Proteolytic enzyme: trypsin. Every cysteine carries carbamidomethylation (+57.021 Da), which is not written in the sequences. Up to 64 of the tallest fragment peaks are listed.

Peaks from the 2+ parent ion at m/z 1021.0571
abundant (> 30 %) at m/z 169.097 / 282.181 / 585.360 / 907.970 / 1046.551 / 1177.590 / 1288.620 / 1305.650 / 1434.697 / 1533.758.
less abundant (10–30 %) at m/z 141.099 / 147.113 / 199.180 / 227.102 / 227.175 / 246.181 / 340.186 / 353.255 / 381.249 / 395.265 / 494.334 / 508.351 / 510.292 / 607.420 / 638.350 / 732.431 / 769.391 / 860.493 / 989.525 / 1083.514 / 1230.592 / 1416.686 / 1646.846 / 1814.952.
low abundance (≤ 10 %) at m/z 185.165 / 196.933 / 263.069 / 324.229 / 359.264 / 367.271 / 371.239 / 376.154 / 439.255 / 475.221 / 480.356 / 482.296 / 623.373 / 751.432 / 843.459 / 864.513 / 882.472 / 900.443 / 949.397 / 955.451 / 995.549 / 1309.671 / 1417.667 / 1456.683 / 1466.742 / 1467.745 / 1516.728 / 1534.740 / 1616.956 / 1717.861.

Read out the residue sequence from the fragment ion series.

Converting the precursor at m/z 1021.0571 (2+) to neutral mass gives 2040.100 Da.

The y ions, taken from the C-terminus, build up from water plus a proton (19.018):
y1 147.113: +128.095 = K
y2 246.181: +99.068 = V
y3 359.264: +113.083 = L/I
y5 585.360: +226.096 = a gap, perhaps E + P
y6 732.431: +147.071 = F
y7 860.493: +128.062 = Q
y8 989.525: +129.032 = E
y9 1046.551: +57.026 = G
y10 1177.590: +131.039 = M
y11 1305.650: +128.060 = Q
y12 1434.697: +129.047 = E
y13 1533.758: +99.061 = V
y14 1646.846: +113.088 = L/I
y16 1814.952: +168.106 = a gap, perhaps A + P
Last y -> MH+ (whole peptide): 226.15 = perhaps L/I + L/I

b ladder, starting at 1.007 for a proton, read from the N-terminus:
b2 227.175: +226.168 = perhaps L/I + L/I
b3 324.229: +97.054 = P
b4 395.265: +71.036 = A
b5 508.351: +113.086 = L/I
b6 607.420: +99.069 = V
b8 864.513: +257.093 = a gap, perhaps C(+57.02) + P, or E + Q
b9 995.549: +131.036 = M
b? 1309.671: +314.122 = a gap, perhaps Q + W

These singly charged ions give only part of the sequence: [226.168]PALVEQMGEQF[226.096]LVK. Leu and Ile weigh the same, so both are written L.

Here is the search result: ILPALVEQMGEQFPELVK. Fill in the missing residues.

226.168 = IL (calculated 226.168)
226.096 = PE (calculated 226.095)
Its calculated mass is 2040.097 Da, and the precursor gives 2040.100.

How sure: 99%
Peak assignments:
- 147.113: y1
- 169.097: internal-PA
- 199.180: a2
- 227.102: internal-PE
- 227.175: b2
- 246.181: y2
- 282.181: internal-LPA
- 324.229: b3
- 340.186: internal-PEL
- 359.264: y3
- 367.271: a4
- 381.249: internal-PALV
- 395.265: b4
- 439.255: internal-PELV
- 480.356: a5
- 508.351: b5
- 510.292: internal-PALVE
- 585.360: y5
- 607.420: b6
- 638.350: internal-PALVEQ
- 732.431: y6
- 843.459: y7-NH3
- 860.493: y7
- 864.513: b8
- 907.970: y16²⁺
- 989.525: y8
- 995.549: b9
- 1046.551: y9
- 1177.590: y10
- 1288.620: y11-NH3
- 1305.650: y11
- 1309.671: b12
- 1416.686: y12-H2O
- 1417.667: y12-NH3
- 1434.697: y12
- 1516.728: y13-NH3
- 1533.758: y13
- 1646.846: y14
- 1717.861: y15
- 1814.952: y16